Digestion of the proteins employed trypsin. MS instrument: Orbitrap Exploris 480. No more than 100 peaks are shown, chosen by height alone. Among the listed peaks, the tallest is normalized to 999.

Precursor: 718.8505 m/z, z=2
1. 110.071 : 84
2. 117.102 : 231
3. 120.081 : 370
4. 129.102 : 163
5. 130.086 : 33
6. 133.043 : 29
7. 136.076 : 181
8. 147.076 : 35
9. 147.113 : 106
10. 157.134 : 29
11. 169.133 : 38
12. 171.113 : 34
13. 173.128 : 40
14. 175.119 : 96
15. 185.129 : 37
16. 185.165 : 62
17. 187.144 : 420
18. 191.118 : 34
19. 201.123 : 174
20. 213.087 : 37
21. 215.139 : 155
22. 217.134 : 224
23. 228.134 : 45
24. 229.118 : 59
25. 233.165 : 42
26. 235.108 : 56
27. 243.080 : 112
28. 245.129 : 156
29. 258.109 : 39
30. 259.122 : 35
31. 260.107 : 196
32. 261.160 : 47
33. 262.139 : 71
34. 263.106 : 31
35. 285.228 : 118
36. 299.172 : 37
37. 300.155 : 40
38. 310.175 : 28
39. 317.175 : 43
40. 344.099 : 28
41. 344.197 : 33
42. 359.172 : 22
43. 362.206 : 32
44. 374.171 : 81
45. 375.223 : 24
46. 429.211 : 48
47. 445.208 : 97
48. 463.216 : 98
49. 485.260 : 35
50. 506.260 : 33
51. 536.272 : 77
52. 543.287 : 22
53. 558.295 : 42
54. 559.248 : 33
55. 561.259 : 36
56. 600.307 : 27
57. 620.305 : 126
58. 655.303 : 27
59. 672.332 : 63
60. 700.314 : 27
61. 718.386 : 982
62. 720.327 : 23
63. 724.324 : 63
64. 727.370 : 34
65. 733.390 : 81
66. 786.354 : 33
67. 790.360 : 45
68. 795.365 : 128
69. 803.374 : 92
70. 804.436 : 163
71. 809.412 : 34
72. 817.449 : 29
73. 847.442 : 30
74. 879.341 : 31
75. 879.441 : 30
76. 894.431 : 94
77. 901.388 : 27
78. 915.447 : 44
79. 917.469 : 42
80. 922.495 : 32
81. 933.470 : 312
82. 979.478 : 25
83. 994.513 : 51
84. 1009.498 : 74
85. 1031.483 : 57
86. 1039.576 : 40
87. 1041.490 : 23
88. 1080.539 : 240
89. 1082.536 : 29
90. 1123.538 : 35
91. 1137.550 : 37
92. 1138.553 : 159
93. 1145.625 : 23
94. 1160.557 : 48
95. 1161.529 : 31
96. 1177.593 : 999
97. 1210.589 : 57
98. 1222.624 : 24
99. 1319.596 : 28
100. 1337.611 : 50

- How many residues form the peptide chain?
  It has 12 residues.

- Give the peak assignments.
  147.11 -> y1 +K, 262.14 -> y2 +D, 375.22 -> y3 +I, 506.26 -> y4 +M, 620.31 -> y5 +N, 733.39 -> y6 +I, 804.44 -> y7 +A, 933.47 -> y8 +E, 1080.54 -> y9 +F, 1177.59 -> y10 +P, 1337.61 -> y11 +C[+57.0215], 260.11 -> b2 +VC[+57.0215], 129.10 -> y1-H2O, 130.09 -> y1-NH3, 1160.56 -> y10-NH3, 1319.60 -> y11-H2O, 299.17 -> internal AIN, 359.17 -> internal INM, 374.17 -> internal PFE, 445.21 -> internal PFEA, 558.30 -> internal PFEAI, 672.33 -> internal PFEAIN, 120.08 -> imm. F, 133.04 -> imm. C(cam)

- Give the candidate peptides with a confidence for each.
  {"VC[+57.0215]PFEAINMIDK": "very strong, 99%"}